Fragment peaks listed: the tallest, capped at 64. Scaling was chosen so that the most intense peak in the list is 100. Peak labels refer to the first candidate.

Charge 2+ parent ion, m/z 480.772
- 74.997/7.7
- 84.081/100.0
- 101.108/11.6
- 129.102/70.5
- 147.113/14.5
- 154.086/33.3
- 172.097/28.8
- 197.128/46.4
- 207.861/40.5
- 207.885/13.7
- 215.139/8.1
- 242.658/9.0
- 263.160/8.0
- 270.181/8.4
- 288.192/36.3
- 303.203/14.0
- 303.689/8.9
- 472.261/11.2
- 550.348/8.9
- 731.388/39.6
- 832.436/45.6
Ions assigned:
84.081	imm(K-NH3)
101.108	a1
129.102	y1-H2O
147.113	y1
263.160	b5-H2O^2
303.203	y3
472.261	parent-NH3^2
731.388	y7
832.436	y8
Proposed peptide: KTLEADGVK, 99%
Mods: none
Elemental formula: C41H73N11O15
Share of listed intensity explained: 56%
Backbone bonds with an ion: 4 of 8
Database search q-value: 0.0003
Source protein: Transketolase (RAM_14275, A0A9R0NVE1)
Protein positions: 600-608
Taxon: Amycolatopsis mediterranei
Precursor neutral mass: 959.529 Da

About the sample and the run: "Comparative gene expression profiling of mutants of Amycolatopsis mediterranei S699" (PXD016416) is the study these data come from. The sample comes from Amycolatopsis mediterranei S699. Sample conditions: material: cells. Proteolysis was carried out with trypsin. Measured on Q Exactive.